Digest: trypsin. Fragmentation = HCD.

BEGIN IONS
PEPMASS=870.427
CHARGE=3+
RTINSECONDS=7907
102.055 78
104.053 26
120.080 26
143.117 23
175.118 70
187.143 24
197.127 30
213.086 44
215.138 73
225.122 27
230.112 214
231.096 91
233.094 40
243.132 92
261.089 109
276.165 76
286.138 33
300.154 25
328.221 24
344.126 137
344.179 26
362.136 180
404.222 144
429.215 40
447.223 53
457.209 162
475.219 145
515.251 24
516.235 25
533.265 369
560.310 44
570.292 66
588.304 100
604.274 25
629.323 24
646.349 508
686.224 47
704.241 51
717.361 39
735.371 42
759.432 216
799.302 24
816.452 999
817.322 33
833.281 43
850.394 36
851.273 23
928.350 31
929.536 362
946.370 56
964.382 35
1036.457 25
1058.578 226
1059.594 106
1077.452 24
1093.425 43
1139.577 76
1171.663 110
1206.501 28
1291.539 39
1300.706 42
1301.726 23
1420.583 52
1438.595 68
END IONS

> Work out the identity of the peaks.
102.055 = imm. E; 104.053 = imm. M; 120.080 = imm. F; 175.118 = y1+; 187.143 = internal TI-CO; 197.127 = internal TI-H2O; 213.086 = internal ET-H2O; 215.138 = internal TI; 225.122 = internal EL-H2O; 230.112 = internal QT; 231.096 = internal ET; 233.094 = a2+; 243.132 = internal EL; 261.089 = b2+; 276.165 = y2+; 300.154 = internal ELG; 328.221 = internal TII; 344.126 = b3-H2O+; 344.179 = internal ETI; 362.136 = b3+; 404.222 = y3+; 447.223 = a4+; 457.209 = b4-H2O+; 475.219 = b4+; 515.251 = y4-H2O+; 516.235 = y4-NH3+; 533.265 = y4+; 560.310 = a5+; 570.292 = b5-H2O+; 588.304 = b5+; 629.323 = y5-NH3+; 646.349 = y5+; 717.361 = b6-H2O+; 735.371 = b6+; 759.432 = y6+; 816.452 = y7+; 850.394 = b7+; 929.536 = y8+; 1036.457 = b9+; 1058.578 = y9+; 1171.663 = y10+; 1291.539 = b12-H2O+; 1300.706 = y11+; 1420.583 = b13-H2O+; 1438.595 = b13+

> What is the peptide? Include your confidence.
METIIFDGEDGTELELGILEQTR
Conf.: 99%

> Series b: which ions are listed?
b2, b3, b4, b5, b6, b7, b9 and b13.

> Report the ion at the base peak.
The peak at m/z 816.452 is the ion y7+, which here means the last 7 residues (GILEQTR), charge 1+.